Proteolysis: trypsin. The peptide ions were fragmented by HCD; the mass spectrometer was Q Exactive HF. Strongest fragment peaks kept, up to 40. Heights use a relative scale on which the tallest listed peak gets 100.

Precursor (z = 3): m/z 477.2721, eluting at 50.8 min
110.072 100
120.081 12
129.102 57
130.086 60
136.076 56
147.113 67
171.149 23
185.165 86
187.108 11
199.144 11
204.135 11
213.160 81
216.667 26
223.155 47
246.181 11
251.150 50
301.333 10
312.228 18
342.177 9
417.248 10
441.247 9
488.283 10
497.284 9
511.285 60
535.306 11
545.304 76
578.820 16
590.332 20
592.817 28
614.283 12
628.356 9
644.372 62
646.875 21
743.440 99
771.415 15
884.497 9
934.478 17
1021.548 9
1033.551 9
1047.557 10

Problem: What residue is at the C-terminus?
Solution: Residue: lysine (K).

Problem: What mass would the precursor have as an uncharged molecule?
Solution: 1428.794 Da. Working: subtract the proton mass 1.00728 from the m/z, then multiply by 3.

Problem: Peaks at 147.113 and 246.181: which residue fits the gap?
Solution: Measured gap 99.068 versus residue mass 99.068: a match to valine (V).

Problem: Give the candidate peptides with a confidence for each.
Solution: HLMLLRQEYVK 99%

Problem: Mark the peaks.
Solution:
* 110.072 = H immonium
* 129.102 = y1-H2O
* 130.086 = y1-NH3
* 136.076 = Y immonium
* 147.113 = y1
* 223.155 = a2
* 246.181 = y2
* 251.150 = b2
* 511.285 = b8++
* 590.332 = y9++
* 592.817 = b9++
* 646.875 = y10++

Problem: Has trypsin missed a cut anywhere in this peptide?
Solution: Missed cleavages: 1; C-terminal to R6.

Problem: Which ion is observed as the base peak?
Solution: mz=110.072; ion=H immonium; description=the immonium ion of histidine

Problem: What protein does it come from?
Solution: Rabankyrin-5 (Ankfy1, Q810B6), residues 12 to 22.

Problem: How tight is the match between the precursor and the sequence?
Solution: m/z (calc) = 477.2710; error = +2.3 ppm.